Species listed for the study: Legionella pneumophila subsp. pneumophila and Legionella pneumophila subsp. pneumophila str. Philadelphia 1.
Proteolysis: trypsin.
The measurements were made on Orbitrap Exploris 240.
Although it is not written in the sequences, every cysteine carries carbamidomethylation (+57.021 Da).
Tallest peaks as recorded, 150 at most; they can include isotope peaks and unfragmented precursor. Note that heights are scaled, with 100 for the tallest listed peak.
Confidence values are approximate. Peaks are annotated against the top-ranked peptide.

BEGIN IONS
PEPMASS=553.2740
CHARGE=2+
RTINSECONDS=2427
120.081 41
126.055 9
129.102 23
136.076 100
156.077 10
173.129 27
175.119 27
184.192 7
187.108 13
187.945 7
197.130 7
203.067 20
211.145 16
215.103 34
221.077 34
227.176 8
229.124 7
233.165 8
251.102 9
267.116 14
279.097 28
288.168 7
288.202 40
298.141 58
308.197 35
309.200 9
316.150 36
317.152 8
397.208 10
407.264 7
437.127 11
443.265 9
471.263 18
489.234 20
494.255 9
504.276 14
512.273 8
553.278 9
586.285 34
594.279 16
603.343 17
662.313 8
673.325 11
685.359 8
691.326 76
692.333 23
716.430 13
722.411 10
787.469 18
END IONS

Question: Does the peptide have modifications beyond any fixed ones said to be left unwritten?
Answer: No, nothing to report.

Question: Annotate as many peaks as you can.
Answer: 136.076 [immonium Y], 187.108 [a2], 197.130 [internal VP], 203.067 [y2-H2O], 211.145 [internal PL], 215.103 [b2], 221.077 [y2], 251.102 [internal YD-CO], 279.097 [internal YD], 298.141 [b3-H2O], 308.197 [internal PPL], 309.200 [internal PPL M+1], 316.150 [b3], 317.152 [b3 M+1], 397.208 [b4-H2O], 407.264 [internal VPPL], 471.263 [internal PPLY], 489.234 [internal PLYD], 494.255 [b5-H2O], 512.273 [b5], 553.278 [precursor^2], 586.285 [internal PPLYD], 594.279 [y5], 673.325 [y6-H2O], 691.326 [y6], 692.333 [y6 M+1], 722.411 [b7]

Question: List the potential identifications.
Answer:
#1 VDTVPPLYDS: 99%

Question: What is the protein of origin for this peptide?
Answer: Propionyl CoA carboxylase beta subunit (lpg1827, Q5ZUH1, Legionella pneumophila), residues 277 to 286.